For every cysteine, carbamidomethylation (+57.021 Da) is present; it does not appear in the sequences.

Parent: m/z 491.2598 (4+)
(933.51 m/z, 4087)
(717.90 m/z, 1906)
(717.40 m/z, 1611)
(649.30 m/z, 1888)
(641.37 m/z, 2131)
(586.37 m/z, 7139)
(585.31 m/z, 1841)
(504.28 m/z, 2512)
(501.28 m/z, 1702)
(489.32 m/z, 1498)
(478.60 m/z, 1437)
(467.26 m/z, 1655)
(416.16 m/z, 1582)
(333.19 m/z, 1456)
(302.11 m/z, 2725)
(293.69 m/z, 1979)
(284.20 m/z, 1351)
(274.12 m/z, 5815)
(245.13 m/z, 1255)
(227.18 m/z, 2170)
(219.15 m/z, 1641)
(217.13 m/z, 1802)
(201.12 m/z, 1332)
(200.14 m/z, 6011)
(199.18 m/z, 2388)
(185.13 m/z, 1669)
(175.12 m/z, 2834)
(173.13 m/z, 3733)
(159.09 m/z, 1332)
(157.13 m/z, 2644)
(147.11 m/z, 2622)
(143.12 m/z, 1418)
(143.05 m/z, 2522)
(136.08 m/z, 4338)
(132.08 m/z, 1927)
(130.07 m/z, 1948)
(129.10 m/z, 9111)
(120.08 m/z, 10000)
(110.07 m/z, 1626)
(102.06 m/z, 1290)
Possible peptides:
  DWNIPFKQPSYPSVKR, probability 90%
Modified residues: none | Molecular formula: C92H136N24O24 | Calculated monoisotopic mass: 1961.0159 Da | Intensity explained: 50% | Backbone bonds with an ion: 7 of 15 | Protein match: MKI67 FHA domain-interacting nucleolar phosphoprotein (NIFK, Q9BYG3) | Organism: Homo sapiens | Order taken from the database: D1-W2, P5-Q8, P9-Y11, S13-K15
Fragment assignments: 120.08 (immonium F), 586.37 (y_5), 274.12 (a_2), 136.08 (immonium Y), 933.51 (y_8), 175.12 (y_1), 302.11 (b_2), 293.69 (y_5^2), 717.90 (y_12^2+i), 217.13 (int(PF-CO)), 501.28 (int(PFKQ)), 467.26 (y_8^2), 717.40 (y_12^2), 416.16 (b_3), 489.32 (y_4), 478.60 (y_12^3), 159.09 (immonium W), 245.13 (int(PF))

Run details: The sample under study is from Homo sapiens. Conditions of this sample: material: cell line; strain: PEO1. The digest was prepared with trypsin. Fragmentation was carried out by HCD.